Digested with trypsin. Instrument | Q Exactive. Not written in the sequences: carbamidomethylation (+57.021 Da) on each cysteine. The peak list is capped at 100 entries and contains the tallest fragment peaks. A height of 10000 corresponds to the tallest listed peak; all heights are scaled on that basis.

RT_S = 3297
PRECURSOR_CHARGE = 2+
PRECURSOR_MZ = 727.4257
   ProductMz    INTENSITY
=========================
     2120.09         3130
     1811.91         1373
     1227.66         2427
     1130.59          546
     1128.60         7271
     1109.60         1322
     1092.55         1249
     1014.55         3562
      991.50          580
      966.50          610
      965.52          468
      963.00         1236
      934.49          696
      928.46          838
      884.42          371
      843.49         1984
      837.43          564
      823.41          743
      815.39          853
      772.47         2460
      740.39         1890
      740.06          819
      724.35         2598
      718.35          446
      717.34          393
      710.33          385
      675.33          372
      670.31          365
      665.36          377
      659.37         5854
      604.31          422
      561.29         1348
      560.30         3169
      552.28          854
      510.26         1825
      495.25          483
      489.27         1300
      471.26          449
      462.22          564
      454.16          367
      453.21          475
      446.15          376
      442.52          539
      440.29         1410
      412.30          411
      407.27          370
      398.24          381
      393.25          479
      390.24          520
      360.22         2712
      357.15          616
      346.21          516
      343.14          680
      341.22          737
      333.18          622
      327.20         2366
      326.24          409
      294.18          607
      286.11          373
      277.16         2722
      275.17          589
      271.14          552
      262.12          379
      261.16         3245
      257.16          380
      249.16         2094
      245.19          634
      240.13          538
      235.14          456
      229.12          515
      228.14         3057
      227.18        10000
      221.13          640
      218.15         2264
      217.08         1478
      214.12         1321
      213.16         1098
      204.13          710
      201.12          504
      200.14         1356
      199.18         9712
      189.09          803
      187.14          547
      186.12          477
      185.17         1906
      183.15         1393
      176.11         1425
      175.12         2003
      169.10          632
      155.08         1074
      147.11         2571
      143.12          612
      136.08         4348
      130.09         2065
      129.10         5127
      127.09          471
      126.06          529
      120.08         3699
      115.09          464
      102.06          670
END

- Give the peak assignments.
  147.11: y1 +K
204.13: y2 +G
261.16: y3 +G
360.22: y4 +V
489.27: y5 +E
560.30: y6 +A
659.37: y7 +V
843.49: y9 +AI
1014.55: y11 +GN
1128.60: y12 +N
1227.66: y13 +V
227.18: b2 +LL
326.24: b3 +V
440.29: b4 +N
129.10: y1-H2O
130.09: y1-NH3
186.12: y2-H2O
471.26: y5-H2O
665.36: b7-NH3
199.18: a2
412.30: a4
185.17: internal-LV-CO
201.12: internal-EV-CO
213.16: internal-LV
214.12: internal-VN
229.12: internal-EV
271.14: internal-VNG
286.11: internal-NGN
327.20: internal-LVN
357.15: internal-NGNA
102.06: imm. E

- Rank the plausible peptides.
  LLVNGNAIVAEVGGK (near certain)
Likely interfering peptide: SENDKLAGINFDKVNPATGPLYVEDAK (4+), giving b2 217.08, y2 218.15, y3 333.18, b4 446.15, y4 462.22, y6 724.35, b8 815.39, y7 837.43, y8 934.49